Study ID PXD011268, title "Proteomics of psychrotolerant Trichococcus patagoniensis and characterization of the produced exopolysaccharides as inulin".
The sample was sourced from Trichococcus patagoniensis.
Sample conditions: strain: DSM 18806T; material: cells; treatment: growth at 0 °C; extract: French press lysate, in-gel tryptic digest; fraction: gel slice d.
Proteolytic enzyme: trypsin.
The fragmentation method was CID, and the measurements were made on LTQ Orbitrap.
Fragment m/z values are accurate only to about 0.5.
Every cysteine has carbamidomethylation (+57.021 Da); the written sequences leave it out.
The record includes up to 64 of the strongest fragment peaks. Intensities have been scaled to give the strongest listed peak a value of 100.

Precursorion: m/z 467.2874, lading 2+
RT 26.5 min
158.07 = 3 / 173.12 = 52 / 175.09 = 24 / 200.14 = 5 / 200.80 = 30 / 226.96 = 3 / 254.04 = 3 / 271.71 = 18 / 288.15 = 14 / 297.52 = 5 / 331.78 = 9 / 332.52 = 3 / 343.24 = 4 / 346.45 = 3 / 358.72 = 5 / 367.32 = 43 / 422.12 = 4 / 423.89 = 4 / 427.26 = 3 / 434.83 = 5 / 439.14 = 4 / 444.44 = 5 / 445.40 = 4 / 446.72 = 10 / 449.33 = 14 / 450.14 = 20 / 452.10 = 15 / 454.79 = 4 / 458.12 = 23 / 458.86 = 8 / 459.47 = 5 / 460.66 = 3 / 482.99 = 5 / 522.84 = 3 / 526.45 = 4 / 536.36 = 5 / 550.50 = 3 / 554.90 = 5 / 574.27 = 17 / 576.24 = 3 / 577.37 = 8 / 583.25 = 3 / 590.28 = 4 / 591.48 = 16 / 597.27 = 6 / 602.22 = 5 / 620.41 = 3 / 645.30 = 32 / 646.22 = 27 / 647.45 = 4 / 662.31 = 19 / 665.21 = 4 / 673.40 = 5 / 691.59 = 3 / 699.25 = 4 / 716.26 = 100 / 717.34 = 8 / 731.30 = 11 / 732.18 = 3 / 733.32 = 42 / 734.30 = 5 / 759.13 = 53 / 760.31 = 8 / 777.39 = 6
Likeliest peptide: SIAAFRLR [very high, 99%]
Modified residues: none
Monoisotopic mass: 932.5556 Da
Share of listed intensity explained: 67%
Bonds covered: 5 of 7
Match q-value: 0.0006
Protein match: Large ribosomal subunit protein uL5 (rplE, A0A2T5IP92)
Position in protein: 73-80
Protein's organism: Trichococcus patagoniensis
Measured neutral mass: 932.560 Da
Order not shown by the fragments: S1-I2, F5-R6
Labelled peaks:
158.07 = 3 = y1-17 / 173.12 = 52 = a2 / 175.09 = 24 = y1 / 200.14 = 5 = none / 200.80 = 30 = b2 / 226.96 = 3 = none / 254.04 = 3 = b3-18 / 271.71 = 18 = none / 288.15 = 14 = y2 / 297.52 = 5 = none / 331.78 = 9 = y5(2+) / 332.52 = 3 = none / 343.24 = 4 = b4 / 346.45 = 3 = none / 358.72 = 5 = none / 367.32 = 43 = y6(2+) / 422.12 = 4 = none / 423.89 = 4 = none / 427.26 = 3 = y3-17 / 434.83 = 5 = none / 439.14 = 4 = none / 444.44 = 5 = none / 445.40 = 4 = none / 446.72 = 10 = none / 449.33 = 14 = none / 450.14 = 20 = none / 452.10 = 15 = none / 454.79 = 4 = none / 458.12 = 23 = prec-18(2+) / 458.86 = 8 = none / 459.47 = 5 = none / 460.66 = 3 = none / 482.99 = 5 = none / 522.84 = 3 = none / 526.45 = 4 = none / 536.36 = 5 = none / 550.50 = 3 = none / 554.90 = 5 = none / 574.27 = 17 = y4-17 / 576.24 = 3 = none / 577.37 = 8 = none / 583.25 = 3 = none / 590.28 = 4 = none / 591.48 = 16 = y4 / 597.27 = 6 = none / 602.22 = 5 = none / 620.41 = 3 = none / 645.30 = 32 = y5-17 / 646.22 = 27 = none / 647.45 = 4 = none / 662.31 = 19 = y5 / 665.21 = 4 = none / 673.40 = 5 = none / 691.59 = 3 = none / 699.25 = 4 = none / 716.26 = 100 = y6-17 / 717.34 = 8 = y6-17 13C / 731.30 = 11 = a7 / 732.18 = 3 = none / 733.32 = 42 = y6 / 734.30 = 5 = y6 13C / 759.13 = 53 = b7 / 760.31 = 8 = b7 13C / 777.39 = 6 = none